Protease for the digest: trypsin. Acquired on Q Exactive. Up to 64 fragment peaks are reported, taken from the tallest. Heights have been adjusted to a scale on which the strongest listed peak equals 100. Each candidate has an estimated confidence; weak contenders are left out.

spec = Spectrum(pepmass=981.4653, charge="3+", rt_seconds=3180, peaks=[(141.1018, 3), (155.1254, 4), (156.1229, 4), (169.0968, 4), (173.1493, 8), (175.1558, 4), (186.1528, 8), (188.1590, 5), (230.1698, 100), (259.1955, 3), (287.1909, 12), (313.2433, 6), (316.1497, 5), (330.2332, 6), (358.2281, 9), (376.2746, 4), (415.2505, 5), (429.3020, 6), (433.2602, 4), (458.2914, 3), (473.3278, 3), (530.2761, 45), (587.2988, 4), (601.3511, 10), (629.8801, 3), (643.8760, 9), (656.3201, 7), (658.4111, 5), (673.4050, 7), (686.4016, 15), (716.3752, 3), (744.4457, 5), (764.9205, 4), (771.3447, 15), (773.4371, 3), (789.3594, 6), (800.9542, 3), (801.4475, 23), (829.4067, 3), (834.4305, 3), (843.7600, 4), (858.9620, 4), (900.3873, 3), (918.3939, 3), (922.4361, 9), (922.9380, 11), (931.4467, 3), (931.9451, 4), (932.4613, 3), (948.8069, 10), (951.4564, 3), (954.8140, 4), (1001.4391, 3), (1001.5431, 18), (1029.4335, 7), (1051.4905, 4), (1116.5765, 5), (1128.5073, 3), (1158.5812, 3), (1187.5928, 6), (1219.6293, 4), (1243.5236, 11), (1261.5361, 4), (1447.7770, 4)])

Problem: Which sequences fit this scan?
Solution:
#1 [TMT6plex]-GAGDGS[Phospho]DEEVDGK[TMT6plex]ADGAEAK[TMT6plex]PAE [0.99]

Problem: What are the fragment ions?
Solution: 141.1018 int(PA-CO); 169.0968 int(PA); 230.1698 cleaved tag; 259.1955 a1; 287.1909 b1; 316.1497 y3; 330.2332 a2; 358.2281 b2; 415.2505 b3; 429.3020 int(K[TMT6plex]A); 530.2761 b4; 587.2988 b5; 601.3511 int(DGK[TMT6plex]A); 656.3201 b6-H3PO4; 673.4050 y4; 744.4457 y5; 771.3447 b7-H3PO4; 801.4475 y12++; 829.4067 b13-H3PO4++; 858.9620 y13++; 900.3873 b8-H3PO4; 922.4361 b15-H3PO4++; 922.9380 b15-H3PO4++ iso1; 948.8069 parent-H3PO4+++; 1001.5431 y8; 1029.4335 b9-H3PO4; 1116.5765 y9; 1128.5073 b10-H3PO4; 1243.5236 b11-H3PO4

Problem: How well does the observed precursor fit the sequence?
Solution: Calculated m/z: 981.4672; error: -2.0 ppm.

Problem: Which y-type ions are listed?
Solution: y3, y4, y5, y8, y9, y12 and y13.

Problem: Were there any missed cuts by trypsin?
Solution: Count: 1. Location: after K13.

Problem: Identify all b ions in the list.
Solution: b1, b2, b3, b4 and b5.